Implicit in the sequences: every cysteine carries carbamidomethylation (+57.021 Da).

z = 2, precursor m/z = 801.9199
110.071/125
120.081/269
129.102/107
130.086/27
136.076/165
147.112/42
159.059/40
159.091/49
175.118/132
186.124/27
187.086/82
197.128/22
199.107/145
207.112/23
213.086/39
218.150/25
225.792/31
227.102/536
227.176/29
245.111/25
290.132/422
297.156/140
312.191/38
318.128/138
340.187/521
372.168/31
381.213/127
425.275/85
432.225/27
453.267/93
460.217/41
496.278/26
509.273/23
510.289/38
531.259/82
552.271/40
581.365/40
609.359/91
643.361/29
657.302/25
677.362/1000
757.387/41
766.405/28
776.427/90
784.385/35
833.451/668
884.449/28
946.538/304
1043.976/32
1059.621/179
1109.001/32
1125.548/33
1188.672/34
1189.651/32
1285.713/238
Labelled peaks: 129.102 [y1-H2O], 130.086 [y1-NH3], 136.076 [Y immonium], 147.112 [y1], 159.091 [W immonium], 197.128 [int(VP)], 199.107 [int(PE-CO)], 218.150 [y2], 227.102 [int(PE)], 227.176 [int(LI)], 290.132 [a2], 297.156 [int(PAQ)], 318.128 [b2], 340.187 [int(PEL)], 381.213 [y3], 460.217 [int(PAQY)], 509.273 [y4], 510.289 [int(PELIG)], 531.259 [int(PAQYA)], 609.359 [int(PELIGV)], 643.361 [y12 2+], 657.302 [b5], 677.362 [y6], 776.427 [y7], 833.451 [y8], 946.538 [y9], 1059.621 [y10], 1188.672 [y11], 1285.713 [y12]
Peptide matches: {"MWPELIGVPAQYAK": "secure, 99%"}
Mods: none; Calculated monoisotopic mass: 1601.8276 Da; Intensity explained: 79%; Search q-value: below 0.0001; Precursor neutral mass: 1601.825 Da; Stretches of unproven order: M1-W2, P9-A10

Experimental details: Organism: Solanum lycopersicum. Recorded for this sample: strain: Micro-Tom; material: stamens from 10 mm floral buds. The peptides result from digestion with trypsin. What were the spectra measured on? Q Exactive.